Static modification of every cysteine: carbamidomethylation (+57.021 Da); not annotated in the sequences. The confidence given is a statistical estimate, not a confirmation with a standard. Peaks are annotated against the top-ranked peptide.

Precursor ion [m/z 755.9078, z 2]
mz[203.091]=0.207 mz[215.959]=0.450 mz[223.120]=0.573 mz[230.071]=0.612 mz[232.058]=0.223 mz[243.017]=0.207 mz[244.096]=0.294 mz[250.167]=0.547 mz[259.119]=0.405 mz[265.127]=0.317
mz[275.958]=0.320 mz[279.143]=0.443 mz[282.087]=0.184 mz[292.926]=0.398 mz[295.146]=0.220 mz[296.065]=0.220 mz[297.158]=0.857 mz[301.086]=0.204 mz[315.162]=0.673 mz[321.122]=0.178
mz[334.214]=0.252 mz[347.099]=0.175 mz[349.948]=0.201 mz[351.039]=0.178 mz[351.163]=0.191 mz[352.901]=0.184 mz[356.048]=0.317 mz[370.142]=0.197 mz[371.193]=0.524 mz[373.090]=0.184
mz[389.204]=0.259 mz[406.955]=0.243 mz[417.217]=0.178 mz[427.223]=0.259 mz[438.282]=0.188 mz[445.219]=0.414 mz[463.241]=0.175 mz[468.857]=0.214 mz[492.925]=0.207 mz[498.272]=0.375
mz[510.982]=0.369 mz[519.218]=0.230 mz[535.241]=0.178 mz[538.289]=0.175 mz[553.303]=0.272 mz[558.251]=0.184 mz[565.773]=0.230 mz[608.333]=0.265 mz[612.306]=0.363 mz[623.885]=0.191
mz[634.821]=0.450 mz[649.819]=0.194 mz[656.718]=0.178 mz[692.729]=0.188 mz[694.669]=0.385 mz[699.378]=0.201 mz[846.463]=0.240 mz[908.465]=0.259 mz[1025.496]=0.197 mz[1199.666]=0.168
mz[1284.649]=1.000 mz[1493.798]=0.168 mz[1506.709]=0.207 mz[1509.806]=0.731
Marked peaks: y4 = 553.303, y11 = 1284.649, y12(2+) = 699.378, y6-NH3(2+) = 389.204
First choice: ILTSTSNIQDKYK
Match confidence: 0.90
Next best: -
Molecular formula: C66H111N17O23
Theoretical neutral mass: 1509.8039 Da
Intensity explained: 9%
Bonds covered: 3 of 12
From protein: Phosphatidylinositol 4,5-bisphosphate-binding protein SLM1 (SLM1, P40485)
Species: Saccharomyces cerevisiae
Observed mass: 1509.801 Da

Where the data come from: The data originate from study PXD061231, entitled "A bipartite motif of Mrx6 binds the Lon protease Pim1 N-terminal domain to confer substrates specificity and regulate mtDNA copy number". The biological material was derived from Saccharomyces cerevisiae. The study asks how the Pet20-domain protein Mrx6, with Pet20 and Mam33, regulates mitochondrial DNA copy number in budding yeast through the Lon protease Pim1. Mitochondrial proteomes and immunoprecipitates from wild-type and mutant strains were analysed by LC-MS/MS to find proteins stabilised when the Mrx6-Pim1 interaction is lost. Sample conditions: material: mitochondria. The proteins were cleaved with trypsin. The measurements were made on impact II. These are deconvoluted peaks, so an ion of higher charge, the precursor included, can appear at its 1+ m/z.